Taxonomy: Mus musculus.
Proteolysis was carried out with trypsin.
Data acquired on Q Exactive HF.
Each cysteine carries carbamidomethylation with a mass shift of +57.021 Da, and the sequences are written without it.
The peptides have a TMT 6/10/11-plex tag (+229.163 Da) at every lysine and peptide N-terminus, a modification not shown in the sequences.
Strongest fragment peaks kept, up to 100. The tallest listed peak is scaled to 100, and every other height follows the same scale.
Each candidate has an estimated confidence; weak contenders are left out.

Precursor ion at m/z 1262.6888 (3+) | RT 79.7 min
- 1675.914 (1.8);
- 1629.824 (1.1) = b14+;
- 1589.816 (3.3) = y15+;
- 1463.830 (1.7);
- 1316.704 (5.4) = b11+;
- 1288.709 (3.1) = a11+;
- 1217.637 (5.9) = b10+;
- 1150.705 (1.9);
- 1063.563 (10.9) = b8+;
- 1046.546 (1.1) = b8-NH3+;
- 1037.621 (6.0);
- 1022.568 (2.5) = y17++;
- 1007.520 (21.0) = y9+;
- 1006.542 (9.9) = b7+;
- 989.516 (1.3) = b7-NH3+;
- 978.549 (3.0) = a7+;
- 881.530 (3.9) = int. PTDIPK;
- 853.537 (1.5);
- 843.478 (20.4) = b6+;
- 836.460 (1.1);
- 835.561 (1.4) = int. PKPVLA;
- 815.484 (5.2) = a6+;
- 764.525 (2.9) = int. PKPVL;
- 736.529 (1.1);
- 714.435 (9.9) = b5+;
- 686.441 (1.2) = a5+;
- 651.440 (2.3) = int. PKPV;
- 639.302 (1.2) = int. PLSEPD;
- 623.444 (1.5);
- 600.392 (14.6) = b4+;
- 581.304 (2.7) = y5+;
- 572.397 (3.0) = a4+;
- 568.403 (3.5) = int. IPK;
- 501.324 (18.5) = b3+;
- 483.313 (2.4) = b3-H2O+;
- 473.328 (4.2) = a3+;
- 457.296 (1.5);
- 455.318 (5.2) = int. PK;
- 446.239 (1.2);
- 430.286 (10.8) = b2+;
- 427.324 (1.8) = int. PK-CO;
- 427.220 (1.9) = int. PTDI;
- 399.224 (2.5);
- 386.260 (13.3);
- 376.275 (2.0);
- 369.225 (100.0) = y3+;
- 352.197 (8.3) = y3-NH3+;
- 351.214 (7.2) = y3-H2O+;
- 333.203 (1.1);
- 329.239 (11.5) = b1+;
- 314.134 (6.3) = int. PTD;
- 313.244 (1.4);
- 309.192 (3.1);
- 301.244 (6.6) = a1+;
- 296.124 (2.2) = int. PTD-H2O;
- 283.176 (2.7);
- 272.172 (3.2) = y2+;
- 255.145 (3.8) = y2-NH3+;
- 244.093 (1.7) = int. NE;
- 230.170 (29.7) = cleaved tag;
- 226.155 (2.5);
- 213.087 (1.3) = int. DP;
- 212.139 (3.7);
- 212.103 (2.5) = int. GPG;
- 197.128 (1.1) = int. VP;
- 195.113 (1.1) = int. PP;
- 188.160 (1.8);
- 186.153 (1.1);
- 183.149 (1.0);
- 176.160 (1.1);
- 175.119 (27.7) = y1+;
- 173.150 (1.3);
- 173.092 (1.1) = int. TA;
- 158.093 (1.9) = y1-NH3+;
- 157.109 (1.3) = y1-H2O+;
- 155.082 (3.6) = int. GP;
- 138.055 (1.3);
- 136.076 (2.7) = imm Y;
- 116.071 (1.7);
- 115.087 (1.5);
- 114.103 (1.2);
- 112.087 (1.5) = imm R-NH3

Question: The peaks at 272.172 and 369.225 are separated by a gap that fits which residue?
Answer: Observed 97.053, residue mass 97.053, matched to proline (P).

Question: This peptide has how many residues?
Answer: 32 residues.

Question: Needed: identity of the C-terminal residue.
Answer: Arginine (R).

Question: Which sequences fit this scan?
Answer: VTAVNEYGPGVPTDIPKPVLASDPLSEPDPPR, 99%

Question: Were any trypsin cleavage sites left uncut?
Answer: Missed cleavages: none.